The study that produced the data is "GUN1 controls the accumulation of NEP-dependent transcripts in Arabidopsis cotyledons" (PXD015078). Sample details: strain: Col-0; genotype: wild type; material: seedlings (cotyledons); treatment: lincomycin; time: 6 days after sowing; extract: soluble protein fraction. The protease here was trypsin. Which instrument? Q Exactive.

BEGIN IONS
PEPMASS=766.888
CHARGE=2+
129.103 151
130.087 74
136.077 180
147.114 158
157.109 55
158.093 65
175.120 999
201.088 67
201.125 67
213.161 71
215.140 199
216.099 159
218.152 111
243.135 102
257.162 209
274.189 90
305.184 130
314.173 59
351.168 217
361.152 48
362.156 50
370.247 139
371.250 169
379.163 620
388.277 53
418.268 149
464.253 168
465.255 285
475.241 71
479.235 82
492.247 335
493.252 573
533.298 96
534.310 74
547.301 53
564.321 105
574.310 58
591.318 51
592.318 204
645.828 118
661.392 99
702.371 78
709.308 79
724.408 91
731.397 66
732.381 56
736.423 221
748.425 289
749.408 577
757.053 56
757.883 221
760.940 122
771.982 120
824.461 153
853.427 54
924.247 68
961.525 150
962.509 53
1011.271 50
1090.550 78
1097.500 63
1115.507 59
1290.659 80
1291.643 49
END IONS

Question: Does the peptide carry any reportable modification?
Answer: Negative.

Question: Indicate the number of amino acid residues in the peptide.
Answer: The peptide is 13 residues long.

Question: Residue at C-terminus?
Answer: Residue: lysine (K).

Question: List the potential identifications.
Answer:
#1 ELAEEHYKDLSAK - 0.99

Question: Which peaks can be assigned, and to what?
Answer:
* 147.114 = y1
* 218.152 = y2
* 305.184 = y3
* 418.268 = y4
* 533.298 = y5
* 661.392 = y6
* 824.461 = y7
* 961.525 = y8
* 1090.550 = y9
* 1290.659 = y11
* 645.828 = y11^2
* 702.371 = y12^2
* 243.135 = b2
* 314.173 = b3
* 709.308 = b6
* 1115.507 = b9
* 129.103 = y1-H2O
* 130.087 = y1-NH3
* 201.125 = y2-NH3
* 1097.500 = b9-H2O
* 215.140 = a2
* 757.883 = precursor-H2O^2
* 136.077 = immonium Y

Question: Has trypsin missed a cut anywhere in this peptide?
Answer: 1, C-terminal to K8.

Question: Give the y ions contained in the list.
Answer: y1, y2, y3, y4, y5, y6, y7, y8, y9, y11 and y12.

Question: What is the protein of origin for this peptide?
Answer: Nucleoside diphosphate kinase II, chloroplastic (NDPK2, O64903), residues 125 to 137 (shared; other genes: 1).